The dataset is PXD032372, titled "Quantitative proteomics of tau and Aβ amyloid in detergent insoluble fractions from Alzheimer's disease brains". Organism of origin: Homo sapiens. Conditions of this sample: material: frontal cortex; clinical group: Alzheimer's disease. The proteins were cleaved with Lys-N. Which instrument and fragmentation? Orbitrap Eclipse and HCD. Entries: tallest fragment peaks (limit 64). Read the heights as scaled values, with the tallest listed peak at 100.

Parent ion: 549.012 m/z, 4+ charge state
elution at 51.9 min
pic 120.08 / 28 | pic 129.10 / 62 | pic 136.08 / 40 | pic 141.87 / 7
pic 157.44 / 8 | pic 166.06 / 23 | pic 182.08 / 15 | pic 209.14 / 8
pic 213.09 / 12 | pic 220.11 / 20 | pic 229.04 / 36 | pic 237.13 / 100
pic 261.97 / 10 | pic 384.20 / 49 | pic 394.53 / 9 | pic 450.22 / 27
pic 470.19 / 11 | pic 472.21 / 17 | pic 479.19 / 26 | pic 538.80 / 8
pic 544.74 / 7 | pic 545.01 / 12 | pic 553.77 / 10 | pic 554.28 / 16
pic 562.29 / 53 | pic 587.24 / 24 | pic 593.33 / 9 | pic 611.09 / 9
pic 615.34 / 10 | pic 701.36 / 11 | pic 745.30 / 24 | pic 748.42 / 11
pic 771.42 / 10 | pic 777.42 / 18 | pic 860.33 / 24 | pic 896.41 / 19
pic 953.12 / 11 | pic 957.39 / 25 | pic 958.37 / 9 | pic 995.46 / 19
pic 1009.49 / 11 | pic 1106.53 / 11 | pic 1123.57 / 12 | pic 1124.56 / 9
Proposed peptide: KVFRQYWDIPDGTDC(+57.02)HR
Conf.: high, 90%
Elemental formula: C97H141N29O28S; Calculated mass: 2192.0222 Da; Share of listed intensity explained: 34%; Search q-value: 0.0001; Observed mass: 2192.019 Da; Stretches of unproven order: K1-D8, G12-T13, C15-R17
Fragment matches: b8++ (562.29), Imm-Y (136.08), Imm-F (120.08), y8++ (479.19), y8 (957.39), y7 (860.33), y6 (745.30), y4 (587.24), y3 (472.21), b8 (1123.57), y8-H2O++ (470.19), b8-NH3 (1106.53), b8-NH3++ (553.77)